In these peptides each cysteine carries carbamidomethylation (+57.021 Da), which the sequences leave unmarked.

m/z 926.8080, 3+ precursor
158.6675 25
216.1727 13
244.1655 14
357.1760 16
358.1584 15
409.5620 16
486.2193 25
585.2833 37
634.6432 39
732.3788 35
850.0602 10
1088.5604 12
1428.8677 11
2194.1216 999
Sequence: EDIQVPPGNGNIGNMQVVAVEGKGEVK
Est. probability: 0.60
Interpreted peaks:
2194.1216: y22
585.2833: b5
486.2193: b4
357.1760: internal DIQ
358.1584: b3
1088.5604: y22-H2O 2+

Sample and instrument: Organism of origin: Homo sapiens. Sample details: strain: HCT116; material: cells; treatment: DSP crosslinking; extract: immunoprecipitation, on-bead tryptic digest. Proteins were subjected to digestion with trypsin. The measurements were made on Q Exactive Plus. Fragment peaks have been charge-reduced to 1+ wherever their charge could be determined.